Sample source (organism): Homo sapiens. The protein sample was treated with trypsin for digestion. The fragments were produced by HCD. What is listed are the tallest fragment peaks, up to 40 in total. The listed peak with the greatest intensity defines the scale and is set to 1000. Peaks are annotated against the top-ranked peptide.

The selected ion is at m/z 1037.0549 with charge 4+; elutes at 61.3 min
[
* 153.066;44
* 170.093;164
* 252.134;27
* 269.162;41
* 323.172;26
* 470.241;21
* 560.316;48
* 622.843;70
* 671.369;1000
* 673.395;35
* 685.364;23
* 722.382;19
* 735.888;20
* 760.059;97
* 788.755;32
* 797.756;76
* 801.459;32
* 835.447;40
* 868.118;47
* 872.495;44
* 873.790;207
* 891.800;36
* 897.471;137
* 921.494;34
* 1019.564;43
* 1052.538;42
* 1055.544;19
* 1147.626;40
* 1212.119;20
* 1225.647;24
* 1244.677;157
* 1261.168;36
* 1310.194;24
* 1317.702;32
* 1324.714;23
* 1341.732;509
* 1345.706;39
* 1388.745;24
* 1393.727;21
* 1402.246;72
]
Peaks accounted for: y5 at 560.32; y6 at 673.40; y7 at 801.46; y8 at 872.50; y9 at 1019.56; y11 at 1147.63; y12 at 1244.68; y12^2+ at 622.84; y13 at 1341.73; y13^2+ at 671.37; y13-17 at 1324.71; b2-18 at 252.13; b26-18^2+ at 1393.73; internal PPGA at 323.17; internal PPGAF at 470.24
Potential peptides:
1. [+42.0106]-QVPWAGIGAMPALHTLNLDHNLIDALPPGAFAQLGQLSR (60%)
Observed mass: 4144.190 Da